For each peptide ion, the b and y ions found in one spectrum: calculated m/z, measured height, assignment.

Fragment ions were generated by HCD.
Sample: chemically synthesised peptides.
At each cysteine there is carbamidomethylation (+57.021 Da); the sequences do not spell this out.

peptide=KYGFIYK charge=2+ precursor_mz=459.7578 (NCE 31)
147.113 : 59 "y1"
292.166 : 23 "b2"
310.176 : 100 "y2"
349.187 : 4 "b3"
395.710 : 1 "y6^2+"
423.260 : 19 "y3"
496.255 : 10 "b4"
570.329 : 5 "y4"
609.340 : 26 "b5"
627.350 : 57 "y5"
772.403 : 12 "b6"
790.413 : 77 "y6"

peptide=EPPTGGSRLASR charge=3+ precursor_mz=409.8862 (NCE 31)
175.119 : 4 "y1"
227.103 : 1 "b2"
262.151 : 1 "y2"
333.188 : 2 "y3"
345.206 : 1 "y6^2+"
373.717 : 4 "y7^2+"
402.228 : 21 "y8^2+"
446.272 : 2 "y4"
452.752 : 39 "y9^2+"
483.754 : 2 "b10^2+"
501.278 : 100 "y10^2+"
549.804 : 1 "y11^2+"
904.496 : 1 "y9"

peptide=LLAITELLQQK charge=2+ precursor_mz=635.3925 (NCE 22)
147.113 : 10 "y1"
227.175 : 100 "b2"
275.171 : 17 "y2"
298.213 : 87 "b3"
403.230 : 49 "y3"
411.297 : 40 "b4"
430.248 : 2 "y7^2+"
486.790 : 4 "y8^2+"
512.344 : 11 "b5"
516.314 : 32 "y4"
522.308 : 18 "y9^2+"
578.850 : 8 "y10^2+"
629.398 : 21 "y5"
641.387 : 17 "b6"
754.471 : 21 "b7"
758.441 : 25 "y6"
859.488 : 87 "y7"
867.555 : 14 "b8"
972.572 : 29 "y8"
995.614 : 5 "b9"
1043.609 : 77 "y9"
1123.672 : 4 "b10"
1156.694 : 3 "y10"

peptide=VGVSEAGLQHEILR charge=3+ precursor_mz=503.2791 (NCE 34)
157.097 : 43 "b2"
175.119 : 34 "y1"
256.166 : 6 "b3"
288.203 : 19 "y2"
334.198 : 15 "y5^2+"
398.227 : 3 "y6^2+"
401.287 : 20 "y3"
454.769 : 8 "y7^2+"
483.280 : 40 "y8^2+"
518.799 : 69 "y9^2+"
530.330 : 31 "y4"
583.320 : 16 "y10^2+"
626.836 : 100 "y11^2+"
667.389 : 83 "y5"
676.370 : 15 "y12^2+"
704.881 : 41 "y13^2+"
795.447 : 55 "y6"
908.531 : 18 "y7"
965.553 : 57 "y8"
1036.590 : 45 "y9"
1165.632 : 8 "y10"
1252.664 : 13 "y11"

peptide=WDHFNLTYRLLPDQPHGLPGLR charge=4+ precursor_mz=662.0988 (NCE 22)
175.119 : 20 "y1"
302.114 : 18 "b2"
375.224 : 17 "y7^2+"
423.751 : 46 "y8^2+"
439.172 : 26 "b3"
442.277 : 22 "y4"
487.780 : 100 "y9^2+"
593.820 : 26 "y11^2+"
612.383 : 23 "y6"
649.371 : 21 "y17^3+"
650.362 : 37 "y12^2+"
678.671 : 39 "b16^3+"
687.385 : 31 "y18^3+"
730.378 : 34 "b11^2+"
735.373 : 22 "b18^3+"
736.408 : 76 "y19^3+"
782.094 : 43 "y20^3+"
820.436 : 35 "y21^3+"
836.418 : 85 "b13^2+"
900.447 : 23 "b14^2+"

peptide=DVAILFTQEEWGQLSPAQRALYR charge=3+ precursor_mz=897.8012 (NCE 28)
175.119 : 2 "y1"
215.103 : 37 "b2"
286.140 : 100 "b3"
338.182 : 1 "y2"
339.706 : 1 "y5^2+"
399.224 : 51 "b4"
487.780 : 6 "y8^2+"
512.308 : 14 "b5"
522.303 : 1 "y4"
531.296 : 7 "y9^2+"
587.838 : 2 "y10^2+"
651.867 : 2 "y11^2+"
659.376 : 4 "b6"
680.378 : 9 "y12^2+"
760.424 : 1 "b7"
773.418 : 10 "y13^2+"
837.939 : 10 "y14^2+"
888.483 : 1 "b8"
902.460 : 15 "y15^2+"
966.490 : 17 "y16^2+"
1017.014 : 47 "y17^2+"
1017.525 : 54 "b9"
1090.548 : 84 "y18^2+"
1147.090 : 75 "y19^2+"
1203.632 : 11 "y20^2+"
1239.150 : 11 "y21^2+"

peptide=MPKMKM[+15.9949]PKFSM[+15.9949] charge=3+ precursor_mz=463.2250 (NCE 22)
166.053 : 17 "y1"
229.101 : 1 "b2"
253.085 : 2 "y2"
313.154 : 1 "y5^2+"
382.187 : 4 "b6^2+"
386.672 : 3 "y6^2+"
488.236 : 1 "b4"
494.761 : 1 "b8^2+"
516.240 : 1 "y8^2+"
568.295 : 2 "b9^2+"
580.287 : 9 "y9^2+"
611.811 : 9 "b10^2+"
616.331 : 6 "b5"
625.301 : 12 "y5"
628.814 : 100 "y10^2+"
772.337 : 1 "y6"

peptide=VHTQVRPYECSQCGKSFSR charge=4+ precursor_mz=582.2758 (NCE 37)
175.119 : 20 "y1"
237.135 : 100 "b2"
262.151 : 11 "y2"
312.677 : 4 "y5^2+"
338.182 : 6 "b3"
341.188 : 4 "y6^2+"
409.219 : 20 "y3"
421.203 : 10 "y7^2+"
466.241 : 6 "b4"
491.267 : 3 "b8^2+"
496.251 : 92 "y4"
528.748 : 5 "y9^2+"
608.763 : 10 "y10^2+"
620.954 : 3 "y15^3+"
624.346 : 23 "y5"
635.803 : 4 "b10^2+"
663.640 : 13 "y16^3+"
673.285 : 7 "y11^2+"
681.368 : 64 "y6"
697.323 : 36 "y17^3+"
743.009 : 4 "y18^3+"
743.349 : 10 "b12^2+"
754.816 : 4 "y12^2+"
803.343 : 9 "y13^2+"
841.398 : 65 "y7"
881.393 : 2 "y14^2+"
930.928 : 8 "y15^2+"
969.457 : 12 "y8"
994.957 : 7 "y16^2+"
1045.481 : 8 "y17^2+"
1056.489 : 9 "y9"
1216.520 : 5 "y10"
1345.562 : 3 "y11"

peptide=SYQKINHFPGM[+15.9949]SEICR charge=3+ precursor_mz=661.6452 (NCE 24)
175.119 : 1 "y1"
251.103 : 12 "b2"
335.150 : 1 "y2"
379.161 : 6 "b3"
436.225 : 32 "b7^2+"
448.234 : 3 "y3"
483.213 : 100 "y8^2+"
509.759 : 61 "b8^2+"
556.747 : 27 "y9^2+"
558.285 : 3 "b9^2+"
577.276 : 2 "y4"
586.796 : 5 "b10^2+"
620.340 : 4 "b5"
625.276 : 7 "y10^2+"
660.314 : 3 "b11^2+"
664.308 : 8 "y5"
682.298 : 9 "y11^2+"
734.383 : 4 "b6"
738.840 : 21 "y12^2+"
802.887 : 31 "y13^2+"
811.344 : 3 "y6"
866.917 : 19 "y14^2+"
868.365 : 7 "y7"
871.442 : 26 "b7"
965.418 : 86 "y8"
1018.510 : 38 "b8"
1112.486 : 4 "y9"